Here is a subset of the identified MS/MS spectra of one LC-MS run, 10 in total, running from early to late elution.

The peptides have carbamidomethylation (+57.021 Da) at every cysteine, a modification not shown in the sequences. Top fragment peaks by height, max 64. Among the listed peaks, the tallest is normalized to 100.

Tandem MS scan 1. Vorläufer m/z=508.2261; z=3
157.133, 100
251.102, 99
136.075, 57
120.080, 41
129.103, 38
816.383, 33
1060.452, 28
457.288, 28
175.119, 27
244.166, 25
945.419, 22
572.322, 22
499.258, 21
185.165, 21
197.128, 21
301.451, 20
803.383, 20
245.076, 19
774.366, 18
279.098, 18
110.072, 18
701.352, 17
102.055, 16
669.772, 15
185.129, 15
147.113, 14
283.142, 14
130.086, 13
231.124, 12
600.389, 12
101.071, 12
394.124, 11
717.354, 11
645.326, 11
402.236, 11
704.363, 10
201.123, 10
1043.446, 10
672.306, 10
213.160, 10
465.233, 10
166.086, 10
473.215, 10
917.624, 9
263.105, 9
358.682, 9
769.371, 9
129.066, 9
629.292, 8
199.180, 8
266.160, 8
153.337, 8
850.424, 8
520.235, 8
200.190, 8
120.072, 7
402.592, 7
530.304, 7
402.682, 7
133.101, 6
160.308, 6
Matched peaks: 102.055 imm E, 129.103 y1-H2O, 130.086 y1-NH3, 136.075 imm Y, 147.113 y1, 157.133 a2, 185.129 b2, 244.166 y2, 394.124 int(DYD), 457.288 y4, 473.215 y8(2+), 572.322 y5, 669.772 y11(2+), 701.352 y6, 816.383 y7, 945.419 y8, 1043.446 y9-NH3, 1060.452 y9
Ranked matches:
#1 AIDYDEDEDGRPK 99%
Elemental formula: C63H95N17O27
Calculated mass: 1521.6583 Da
Intensity explained: 43%
Neutral mass: 1521.656 Da

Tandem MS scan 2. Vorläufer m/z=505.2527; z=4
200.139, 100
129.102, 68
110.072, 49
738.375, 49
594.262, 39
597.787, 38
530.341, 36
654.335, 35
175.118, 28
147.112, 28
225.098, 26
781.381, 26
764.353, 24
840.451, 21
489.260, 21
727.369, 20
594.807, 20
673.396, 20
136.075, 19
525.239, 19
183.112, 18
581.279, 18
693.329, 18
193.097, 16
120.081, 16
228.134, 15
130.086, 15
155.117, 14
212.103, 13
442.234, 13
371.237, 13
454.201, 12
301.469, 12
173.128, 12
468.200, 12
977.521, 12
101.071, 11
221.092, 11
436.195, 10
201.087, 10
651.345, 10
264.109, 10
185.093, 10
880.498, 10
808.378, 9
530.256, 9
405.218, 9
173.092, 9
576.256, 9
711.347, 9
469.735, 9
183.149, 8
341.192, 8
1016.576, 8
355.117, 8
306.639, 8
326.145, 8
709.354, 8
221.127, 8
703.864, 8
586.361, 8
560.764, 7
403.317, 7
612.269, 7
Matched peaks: 101.071 imm Q, 110.072 imm H, 129.102 y1-H2O, 130.086 y1-NH3, 147.112 y1, 225.098 b2, 306.639 b6(2+), 326.145 b3, 341.192 y3, 355.117 int(GCH), 436.195 b4-H2O, 442.234 y4, 454.201 b4, 468.200 int(LGCH), 489.260 y9(2+), 525.239 b5, 560.764 y10-NH3(2+), 594.262 b6-H2O, 597.787 y11(2+), 612.269 b6, 654.335 y12(2+), 693.329 b7-H2O, 703.864 y13(2+), 709.354 y7-H2O, 711.347 b7, 727.369 y7, 738.375 y14-H2O(2+), 840.451 y8, 977.521 y9
Ranked matches:
#1 SHTQASVLGCHLEGVTGHK 99%
Elemental formula: C84H136N28O28S
Calculated mass: 2016.9800 Da
Intensity explained: 51%
Neutral mass: 2016.982 Da

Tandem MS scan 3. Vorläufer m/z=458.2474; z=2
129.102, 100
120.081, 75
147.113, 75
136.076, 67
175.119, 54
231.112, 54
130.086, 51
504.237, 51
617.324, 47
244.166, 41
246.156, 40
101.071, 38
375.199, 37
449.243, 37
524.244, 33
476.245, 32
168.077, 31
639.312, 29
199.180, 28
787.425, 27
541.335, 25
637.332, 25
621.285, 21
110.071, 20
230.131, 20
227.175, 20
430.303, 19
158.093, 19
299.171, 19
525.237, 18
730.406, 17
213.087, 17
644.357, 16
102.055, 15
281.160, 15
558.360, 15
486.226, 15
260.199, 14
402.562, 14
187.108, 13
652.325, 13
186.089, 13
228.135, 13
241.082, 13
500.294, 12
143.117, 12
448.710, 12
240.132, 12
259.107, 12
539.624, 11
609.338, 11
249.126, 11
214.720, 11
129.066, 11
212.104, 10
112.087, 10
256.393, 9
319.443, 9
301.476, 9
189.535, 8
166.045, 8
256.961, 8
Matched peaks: 101.071 a1, 102.055 imm E, 112.087 imm R-NH3, 158.093 a2, 168.077 b2-H2O, 175.119 y1, 186.089 b2, 246.156 y2, 281.160 b3-H2O, 299.171 b3, 375.199 y3, 449.243 prec-H2O(2+), 486.226 y4-H2O, 504.237 y4, 617.324 y5, 652.325 b6-H2O, 730.406 y6, 787.425 y7
Ranked matches:
#1 QGLLEEAR 99%
Elemental formula: C38H66N12O14
Calculated mass: 914.4821 Da
Intensity explained: 32%
Neutral mass: 914.480 Da

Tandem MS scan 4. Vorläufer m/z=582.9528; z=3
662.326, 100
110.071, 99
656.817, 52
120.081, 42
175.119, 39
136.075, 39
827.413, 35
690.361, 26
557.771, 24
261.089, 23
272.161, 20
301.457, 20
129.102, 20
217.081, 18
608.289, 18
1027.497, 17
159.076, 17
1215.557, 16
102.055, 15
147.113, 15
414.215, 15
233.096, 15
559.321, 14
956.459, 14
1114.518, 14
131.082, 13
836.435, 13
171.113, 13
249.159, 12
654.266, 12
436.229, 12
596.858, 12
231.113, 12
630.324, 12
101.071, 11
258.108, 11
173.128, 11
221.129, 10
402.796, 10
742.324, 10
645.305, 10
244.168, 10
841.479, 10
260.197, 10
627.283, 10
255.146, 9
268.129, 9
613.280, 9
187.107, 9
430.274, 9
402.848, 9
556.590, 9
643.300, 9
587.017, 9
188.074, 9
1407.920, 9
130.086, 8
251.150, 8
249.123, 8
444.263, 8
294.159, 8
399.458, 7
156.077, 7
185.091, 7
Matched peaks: 102.055 imm E, 110.071 imm H, 131.082 a2, 136.075 imm Y, 159.076 b2, 175.119 y1, 233.096 int(ME-CO), 244.168 a3, 261.089 int(ME), 272.161 b3, 414.215 y7(2+), 430.274 y4, 557.771 y10(2+), 559.321 y5, 608.289 y11(2+), 656.817 y12(2+), 690.361 y6, 827.413 y7, 956.459 y8, 1027.497 y9, 1114.518 y10, 1215.557 y11
Ranked matches:
#1 SAIYPTSAEHMEAALR 99%
Elemental formula: C75H119N21O25S
Calculated mass: 1745.8407 Da
Intensity explained: 49%
Neutral mass: 1745.837 Da

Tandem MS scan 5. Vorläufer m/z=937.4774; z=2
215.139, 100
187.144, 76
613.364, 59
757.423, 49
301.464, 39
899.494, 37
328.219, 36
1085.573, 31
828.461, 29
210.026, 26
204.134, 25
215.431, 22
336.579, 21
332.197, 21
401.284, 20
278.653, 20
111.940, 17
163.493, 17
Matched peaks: 187.144 a2, 204.134 y2, 215.139 b2, 328.219 b3, 332.197 y3, 613.364 y6, 757.423 y8, 828.461 y9, 899.494 y10, 1085.573 y12
Ranked matches:
#1 TLLTGDTSGEAAGSPLAQGK 90%
Elemental formula: C78H132N22O31
Calculated mass: 1872.9429 Da
Intensity explained: 72%
Neutral mass: 1872.940 Da

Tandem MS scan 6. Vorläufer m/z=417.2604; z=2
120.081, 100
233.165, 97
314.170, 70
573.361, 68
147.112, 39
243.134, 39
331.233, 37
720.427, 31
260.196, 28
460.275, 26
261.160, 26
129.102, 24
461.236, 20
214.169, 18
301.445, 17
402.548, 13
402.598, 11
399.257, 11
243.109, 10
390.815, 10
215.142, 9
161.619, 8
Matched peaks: 120.081 imm F, 129.102 y1-H2O, 147.112 y1, 233.165 a2, 243.134 int(LE), 260.196 y2, 261.160 b2, 314.170 int(LEA), 331.233 y3, 460.275 y4, 461.236 int(FLEA), 573.361 y5, 720.427 y6
Ranked matches:
#1 LFLEALK 95%
Elemental formula: C41H68N8O10
Calculated mass: 832.5058 Da
Intensity explained: 85%
Neutral mass: 832.506 Da

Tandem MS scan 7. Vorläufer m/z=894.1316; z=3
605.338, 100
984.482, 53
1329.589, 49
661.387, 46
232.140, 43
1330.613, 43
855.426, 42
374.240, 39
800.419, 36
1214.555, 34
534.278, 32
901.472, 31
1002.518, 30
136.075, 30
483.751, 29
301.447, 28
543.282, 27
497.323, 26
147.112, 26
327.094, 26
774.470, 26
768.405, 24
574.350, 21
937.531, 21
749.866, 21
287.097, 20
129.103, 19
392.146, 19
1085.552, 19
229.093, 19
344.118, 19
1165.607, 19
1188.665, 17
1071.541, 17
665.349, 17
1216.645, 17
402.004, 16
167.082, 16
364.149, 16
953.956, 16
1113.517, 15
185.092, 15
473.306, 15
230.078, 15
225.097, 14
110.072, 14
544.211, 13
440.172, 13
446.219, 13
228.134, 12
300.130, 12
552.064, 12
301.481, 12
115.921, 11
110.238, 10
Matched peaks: 129.103 y1-H2O, 136.075 imm Y, 147.112 y1, 300.130 int(NNA), 374.240 y3, 473.306 y4, 497.323 b4, 543.282 b10-H2O(2+), 574.350 y5, 661.387 y6, 749.866 b14-NH3(2+), 774.470 y7, 800.419 b7, 901.472 b8, 937.531 y8, 953.956 b17(2+), 1002.518 b9, 1085.552 b10-H2O, 1165.607 y10, 1216.645 b11
Ranked matches:
#1 RQVLSSETTTLNNANNYLSTVNIK 99%
Elemental formula: C113H190N34O41
Calculated mass: 2679.3828 Da
Intensity explained: 37%
Neutral mass: 2679.373 Da
Probable co-eluting peptide: DNGGLDTEESYPYLGR (2+, m/z 893.40): 230.078 b2, 232.140 y2, 287.097 b3, 344.118 b4, 605.338 y5, 768.405 y6, 855.426 y7, 1113.517 y9, 1329.589 y11

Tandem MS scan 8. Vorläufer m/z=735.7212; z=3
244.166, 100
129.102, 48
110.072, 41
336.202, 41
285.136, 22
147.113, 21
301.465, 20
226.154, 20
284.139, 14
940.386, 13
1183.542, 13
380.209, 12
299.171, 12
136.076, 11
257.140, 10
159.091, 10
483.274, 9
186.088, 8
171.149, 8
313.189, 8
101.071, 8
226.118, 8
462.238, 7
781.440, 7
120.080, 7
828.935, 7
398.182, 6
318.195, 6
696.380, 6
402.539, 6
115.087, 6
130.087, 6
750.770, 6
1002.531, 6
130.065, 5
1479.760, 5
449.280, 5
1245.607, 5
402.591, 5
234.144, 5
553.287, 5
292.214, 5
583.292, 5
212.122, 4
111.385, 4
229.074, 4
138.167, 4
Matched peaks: 101.071 imm Q, 110.072 imm H, 120.080 imm F, 129.102 y1-H2O, 130.087 y1-NH3, 136.076 imm Y, 147.113 y1, 159.091 imm W, 171.149 a2, 186.088 int(GQ), 226.154 y2-H2O, 244.166 y2, 257.140 int(HF-CO), 284.139 int(PW), 285.136 int(HF), 299.171 int(LGQ), 318.195 b3-H2O, 336.202 b3, 398.182 int(PWN), 483.274 b4, 781.440 b7, 1183.542 y9
Ranked matches:
#1 VVHFLGQIKPWNYTYDPK 90%
Elemental formula: C107H153N25O26
Calculated mass: 2204.1419 Da
Intensity explained: 72%
Neutral mass: 2204.142 Da

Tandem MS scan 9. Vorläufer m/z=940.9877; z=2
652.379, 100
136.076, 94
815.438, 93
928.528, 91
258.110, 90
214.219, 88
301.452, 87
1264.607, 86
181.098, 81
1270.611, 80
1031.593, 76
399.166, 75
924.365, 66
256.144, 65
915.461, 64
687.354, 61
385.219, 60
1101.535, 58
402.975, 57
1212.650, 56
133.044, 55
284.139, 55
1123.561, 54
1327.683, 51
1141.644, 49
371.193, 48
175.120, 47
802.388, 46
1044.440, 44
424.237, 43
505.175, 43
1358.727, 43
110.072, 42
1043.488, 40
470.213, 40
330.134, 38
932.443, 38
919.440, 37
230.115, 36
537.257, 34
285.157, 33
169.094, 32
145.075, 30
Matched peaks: 110.072 imm H, 136.076 imm Y, 285.157 int(ANV), 385.219 y3, 399.166 int(PWD), 652.379 y6, 815.438 y7, 928.528 y8, 1141.644 y10, 1212.650 y11, 1327.683 y12
Ranked matches:
#1 VGNPWDANVLYGPLHTK 90%
Elemental formula: C87H129N23O24
Calculated mass: 1879.9581 Da
Intensity explained: 30%
Neutral mass: 1879.961 Da

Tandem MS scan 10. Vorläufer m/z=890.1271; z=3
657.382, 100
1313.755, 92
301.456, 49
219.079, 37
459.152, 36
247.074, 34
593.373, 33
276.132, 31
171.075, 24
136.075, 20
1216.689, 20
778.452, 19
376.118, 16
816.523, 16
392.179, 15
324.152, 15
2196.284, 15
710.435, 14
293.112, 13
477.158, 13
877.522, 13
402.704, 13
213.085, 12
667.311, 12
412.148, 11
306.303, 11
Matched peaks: 136.075 imm Y, 219.079 a2, 247.074 b2, 276.132 int(GFA), 293.112 int(YE), 324.152 int(PPE), 376.118 b3, 392.179 int(VYE), 459.152 b4-H2O, 477.158 b4, 593.373 y5, 657.382 y12(2+), 778.452 y7, 877.522 y8, 1216.689 y11, 1313.755 y12
Ranked matches:
#1 DMETIGFAVYEVPPELVGQPVHLK 90%
Elemental formula: C123H190N28O36S
Calculated mass: 2667.3618 Da
Intensity explained: 74%
Neutral mass: 2667.359 Da

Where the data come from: Organism of origin: Sus scrofa domesticus. Proteins were subjected to digestion with trypsin. Data were collected with HCD fragmentation on Q Exactive HF.